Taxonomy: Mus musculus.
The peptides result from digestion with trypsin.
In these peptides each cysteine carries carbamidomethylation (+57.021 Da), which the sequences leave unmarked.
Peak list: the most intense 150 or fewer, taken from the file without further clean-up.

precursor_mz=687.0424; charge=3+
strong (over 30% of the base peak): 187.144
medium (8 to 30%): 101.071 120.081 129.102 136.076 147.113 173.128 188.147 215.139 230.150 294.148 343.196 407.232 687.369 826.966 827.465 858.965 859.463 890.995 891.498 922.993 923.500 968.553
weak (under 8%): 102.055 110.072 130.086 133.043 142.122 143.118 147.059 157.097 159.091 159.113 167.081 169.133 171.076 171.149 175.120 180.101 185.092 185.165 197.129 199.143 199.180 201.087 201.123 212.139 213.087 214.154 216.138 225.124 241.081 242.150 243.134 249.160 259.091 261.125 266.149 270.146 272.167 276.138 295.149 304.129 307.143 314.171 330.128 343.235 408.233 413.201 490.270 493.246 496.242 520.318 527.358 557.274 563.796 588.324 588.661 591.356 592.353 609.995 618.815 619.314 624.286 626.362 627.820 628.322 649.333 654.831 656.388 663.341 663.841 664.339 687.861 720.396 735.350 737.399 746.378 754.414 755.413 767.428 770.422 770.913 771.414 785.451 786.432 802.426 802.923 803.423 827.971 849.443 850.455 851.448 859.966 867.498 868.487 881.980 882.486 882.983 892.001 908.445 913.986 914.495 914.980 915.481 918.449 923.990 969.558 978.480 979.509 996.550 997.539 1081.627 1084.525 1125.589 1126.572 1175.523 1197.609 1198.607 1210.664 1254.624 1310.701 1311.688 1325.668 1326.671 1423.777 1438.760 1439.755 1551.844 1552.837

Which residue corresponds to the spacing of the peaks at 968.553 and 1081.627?
The gap is 113.074, which matches leucine or isoleucine (L/I), residue mass 113.084.

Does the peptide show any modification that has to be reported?
Yes (oxidation on M16).

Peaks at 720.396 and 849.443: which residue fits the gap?
A gap of 129.047 fits glutamate (E), residue mass 129.043.

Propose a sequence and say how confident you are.
TLQILRENLEEEAIIM[Oxidation]K (very strong, 99%)

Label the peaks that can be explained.
187.144 [a2], 215.139 [b2], 101.071 [Q immonium], 294.148 [y2], 129.102 [y1-H2O], 407.232 [y3], 923.500 [y15^2 iso1], 890.995 [y15-CH4SO^2], 891.498 [y15-CH4SO^2 iso1], 922.993 [y15^2], 147.113 [y1], 230.150 [y2-CH4SO], 343.196 [b3], 859.463 [y14^2 iso1], 826.966 [y14-CH4SO^2], 188.147 [a2 iso1], 968.553 [b8], 858.965 [y14^2], 827.465 [y14-CH4SO^2 iso1], 102.055 [E immonium], 802.923 [y13^2 iso1], 770.422 [y13-CH4SO^2], 591.356 [y5], 520.318 [y4], 242.150 [internal LQ], 802.426 [y13^2], 978.480 [y8], 343.235 [y3-CH4SO], 130.086 [y1-NH3], 849.443 [y7], 720.396 [y6], 892.001 [y15-CH4SO^2 iso2], 261.125 [internal IM[Oxidation]], 969.558 [b8 iso1], 314.171 [internal EAI], 214.154 [internal LQ-CO], 197.129 [b2-H2O], 527.358 [y5-CH4SO], 1081.627 [b9], 241.081 [internal EE-H2O], 408.233 [y3 iso1], 276.138 [y2-H2O], 259.091 [internal EE], 295.149 [y2 iso1], 859.966 [y14^2 iso2], 592.353 [y5 iso1], 243.134 [internal LE], 827.971 [y14-CH4SO^2 iso2], 803.423 [y13^2 iso2], 201.087 [internal EA], 913.986 [y15-H2O^2], 225.124 [internal LE-H2O], 330.128 [internal EEA]

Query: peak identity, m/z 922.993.
That peak, m/z 922.993, is y15^2: the last 15 residues (QILRENLEEEAIIMK), charge 2+.